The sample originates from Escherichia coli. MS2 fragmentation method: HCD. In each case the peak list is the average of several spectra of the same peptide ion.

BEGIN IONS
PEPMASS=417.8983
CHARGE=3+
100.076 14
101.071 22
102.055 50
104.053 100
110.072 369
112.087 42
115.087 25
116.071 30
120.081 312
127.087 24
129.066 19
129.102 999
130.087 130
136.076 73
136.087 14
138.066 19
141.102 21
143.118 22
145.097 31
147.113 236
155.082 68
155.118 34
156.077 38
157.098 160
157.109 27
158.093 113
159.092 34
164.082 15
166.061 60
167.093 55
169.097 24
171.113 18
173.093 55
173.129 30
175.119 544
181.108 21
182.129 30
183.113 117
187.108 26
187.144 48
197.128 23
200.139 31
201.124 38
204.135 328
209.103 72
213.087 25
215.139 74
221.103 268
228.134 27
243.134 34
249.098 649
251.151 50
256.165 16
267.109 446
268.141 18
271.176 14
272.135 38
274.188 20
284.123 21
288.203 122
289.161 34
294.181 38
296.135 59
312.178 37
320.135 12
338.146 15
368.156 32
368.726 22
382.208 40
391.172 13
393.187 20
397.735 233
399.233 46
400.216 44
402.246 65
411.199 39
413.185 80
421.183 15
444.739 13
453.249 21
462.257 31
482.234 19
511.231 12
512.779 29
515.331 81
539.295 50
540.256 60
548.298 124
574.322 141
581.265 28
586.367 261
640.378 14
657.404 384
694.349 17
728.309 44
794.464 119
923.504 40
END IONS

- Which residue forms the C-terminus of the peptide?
  R = arginine.

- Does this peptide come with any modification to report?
  None.

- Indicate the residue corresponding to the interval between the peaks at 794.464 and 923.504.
  The peaks are 129.040 apart, matching glutamate (E) with residue mass 129.043.

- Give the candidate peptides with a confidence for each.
  1. GVATEHAALLNR - 0.99

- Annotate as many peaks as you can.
  immonium E 102.055 | immonium H 110.072 | immonium R-NH3 112.087 | a2 129.102 | internal VA-CO 143.118 | internal AT-CO 145.097 | internal AT-H2O 155.082 | b2 157.098 | y1-H2O 157.109 | y1-NH3 158.093 | internal VA 171.113 | internal AT 173.093 | y1 175.119 | internal HA-CO 181.108 | a3 200.139 | internal HA 209.103 | b3 228.134 | internal EH-H2O 249.098 | internal AAL 256.165 | internal EH 267.109 | y2-NH3 272.135 | y2 289.161 | internal EHA-H2O 320.135 | internal EHA 338.146 | internal TEH 368.156 | y7^2 397.735 | y3 402.246 | y8-H2O^2 453.249 | y8^2 462.257 | y9^2 512.779 | y4 515.331 | y10^2 548.298 | y5 586.367 | y6-NH3 640.378 | y6 657.404 | y7 794.464 | y8 923.504

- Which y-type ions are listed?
  y1, y2, y3, y4, y5, y6, y7, y8, y9 and y10.